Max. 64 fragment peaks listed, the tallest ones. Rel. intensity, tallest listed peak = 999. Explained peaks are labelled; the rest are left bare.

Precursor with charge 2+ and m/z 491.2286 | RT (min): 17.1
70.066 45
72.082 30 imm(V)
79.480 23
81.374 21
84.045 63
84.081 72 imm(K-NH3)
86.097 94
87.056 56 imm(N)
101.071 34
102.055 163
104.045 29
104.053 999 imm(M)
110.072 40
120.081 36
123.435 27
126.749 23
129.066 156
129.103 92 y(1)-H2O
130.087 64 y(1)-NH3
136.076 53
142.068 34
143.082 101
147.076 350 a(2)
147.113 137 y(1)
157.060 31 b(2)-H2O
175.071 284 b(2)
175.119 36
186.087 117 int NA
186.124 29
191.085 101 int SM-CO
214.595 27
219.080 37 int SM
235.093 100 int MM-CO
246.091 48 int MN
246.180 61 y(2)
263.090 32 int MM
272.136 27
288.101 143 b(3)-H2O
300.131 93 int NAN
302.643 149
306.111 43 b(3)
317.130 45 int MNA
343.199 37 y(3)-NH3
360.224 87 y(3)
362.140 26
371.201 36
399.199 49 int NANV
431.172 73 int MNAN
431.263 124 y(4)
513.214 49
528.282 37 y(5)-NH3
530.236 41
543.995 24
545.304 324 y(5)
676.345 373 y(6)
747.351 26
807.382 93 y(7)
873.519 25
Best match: SSMMNANVK [high]
Modified residues: none
Formula: C38H68N12O14S2
Calculated monoisotopic mass: 980.4419 Da
Share of listed intensity explained: 74%
Bond coverage: 7 of 8
Protein: thioredoxin-disulfide reductase (NADPH) (EmuJ_000222300, A0A087W1F1)
Species: Echinococcus multilocularis
Measured neutral mass: 980.443 Da
Order not shown by the fragments: none

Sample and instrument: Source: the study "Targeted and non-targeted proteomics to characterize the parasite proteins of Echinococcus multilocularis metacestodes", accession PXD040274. In terms of species, the sample is from Echinococcus multilocularis. Conditions of this sample: material: metacestode vesicle tissue; method: nanoLC C18, Q Exactive, data-dependent label-free. Digestion of the proteins employed trypsin. Fragmentation method: HCD.